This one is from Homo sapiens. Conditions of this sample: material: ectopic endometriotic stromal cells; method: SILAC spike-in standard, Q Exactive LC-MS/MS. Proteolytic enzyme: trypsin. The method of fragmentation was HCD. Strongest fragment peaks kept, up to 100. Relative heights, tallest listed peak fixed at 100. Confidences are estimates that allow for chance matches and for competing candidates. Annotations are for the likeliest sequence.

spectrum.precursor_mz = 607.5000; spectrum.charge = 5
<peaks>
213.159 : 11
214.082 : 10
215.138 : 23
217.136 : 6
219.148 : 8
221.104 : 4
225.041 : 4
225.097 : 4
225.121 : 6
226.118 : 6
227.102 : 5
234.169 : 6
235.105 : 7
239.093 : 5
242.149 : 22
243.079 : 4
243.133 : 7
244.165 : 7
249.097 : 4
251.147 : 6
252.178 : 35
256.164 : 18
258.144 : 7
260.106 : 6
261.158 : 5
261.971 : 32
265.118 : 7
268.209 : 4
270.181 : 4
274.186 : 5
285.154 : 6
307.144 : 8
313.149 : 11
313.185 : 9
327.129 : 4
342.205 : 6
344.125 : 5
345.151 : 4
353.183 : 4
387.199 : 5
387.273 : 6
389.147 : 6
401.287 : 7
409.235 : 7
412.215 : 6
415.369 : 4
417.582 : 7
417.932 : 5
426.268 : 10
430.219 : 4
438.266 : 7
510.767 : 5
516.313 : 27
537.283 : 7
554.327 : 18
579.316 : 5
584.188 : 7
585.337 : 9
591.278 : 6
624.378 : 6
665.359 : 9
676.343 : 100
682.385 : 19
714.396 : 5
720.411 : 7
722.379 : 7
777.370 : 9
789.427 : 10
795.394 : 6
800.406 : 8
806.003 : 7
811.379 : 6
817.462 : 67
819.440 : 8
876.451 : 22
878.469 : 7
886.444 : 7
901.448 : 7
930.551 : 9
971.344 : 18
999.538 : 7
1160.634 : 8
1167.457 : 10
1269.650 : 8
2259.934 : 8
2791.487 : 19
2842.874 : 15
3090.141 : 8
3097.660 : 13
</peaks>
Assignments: 274.19: y2; 387.27: y3; 516.31: y4; 676.34: y5; 789.43: y6; 876.45: y7; 213.16: b2; 342.21: b3; 430.22: y7-NH3++; 313.15: int PSQ
Peptide call: LVEIVHPSQEEDRHSN[+0.9840]ASQSLC[+57.0215]EIVR (45%) or LVEIVHPSQEEDRHSNASQ[+0.9840]SLC[+57.0215]EIVR (20%) or LVEIVHPSQ[+0.9840]EEDRHSNASQSLC[+57.0215]EIVR (15%) or LVEIVHPSQEEDRHSNASQSLC[+57.0215]EIVR as its M+1 isotope (10%)
Protein: Serine/threonine-protein phosphatase 6 regulatory subunit 3 (PPP6R3, Q5H9R7)